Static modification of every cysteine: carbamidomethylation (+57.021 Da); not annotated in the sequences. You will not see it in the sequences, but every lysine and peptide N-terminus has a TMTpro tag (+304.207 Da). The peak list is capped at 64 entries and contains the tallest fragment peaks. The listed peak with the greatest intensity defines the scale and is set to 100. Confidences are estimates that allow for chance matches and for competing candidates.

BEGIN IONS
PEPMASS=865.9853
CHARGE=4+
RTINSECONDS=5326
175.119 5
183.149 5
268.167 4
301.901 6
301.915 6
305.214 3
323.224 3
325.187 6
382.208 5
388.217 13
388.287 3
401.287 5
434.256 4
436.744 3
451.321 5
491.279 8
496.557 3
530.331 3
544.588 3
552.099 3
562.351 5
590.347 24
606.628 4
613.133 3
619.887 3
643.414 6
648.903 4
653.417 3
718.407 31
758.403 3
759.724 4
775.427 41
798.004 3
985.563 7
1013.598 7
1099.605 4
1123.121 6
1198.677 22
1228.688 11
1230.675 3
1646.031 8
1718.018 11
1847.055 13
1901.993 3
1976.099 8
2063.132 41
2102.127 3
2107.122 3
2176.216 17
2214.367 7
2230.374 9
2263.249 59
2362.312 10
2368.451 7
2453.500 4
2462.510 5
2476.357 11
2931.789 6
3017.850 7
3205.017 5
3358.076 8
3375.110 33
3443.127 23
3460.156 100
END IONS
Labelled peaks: y(1) (175.119); y(3) (401.287); y(4) (530.331); y(5) (643.414); y(8) (1013.598); y(10) (1228.688); y(12) (1718.018); y(13) (1847.055); y(14) (1976.099); y(15) (2063.132); y(16) (2176.216); y(17) (2263.249); y(18) (2362.312); y(19) (2476.357); b(1) (434.256); b(2) (491.279); b(3) (590.347); b(4) (718.407); b(5) (775.427); b(7) (985.563); b(8) (1099.605); b(9) (1198.677); y(17)-18(2+) (1123.121); b(5)-17 (758.403); a(3) (562.351); internal-GPL (268.167); internal-PLN (325.187); internal-VQGP (382.208); cleaved tag (305.214)
Hits:
1) EGVQGPLNVSLSEEGKSQEQILEILR, 99%
Monoisotopic mass: 3459.9070 Da; Precursor mass error: +1.5 ppm; Explained intensity: 55%; Residues the ladder does not order: P6-L7, G15-K16, S17-Q18, E19-I21

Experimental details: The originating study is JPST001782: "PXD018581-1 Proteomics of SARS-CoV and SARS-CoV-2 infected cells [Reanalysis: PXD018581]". The sample was digested using trypsin. Note that the instrument was Q Exactive HF-X.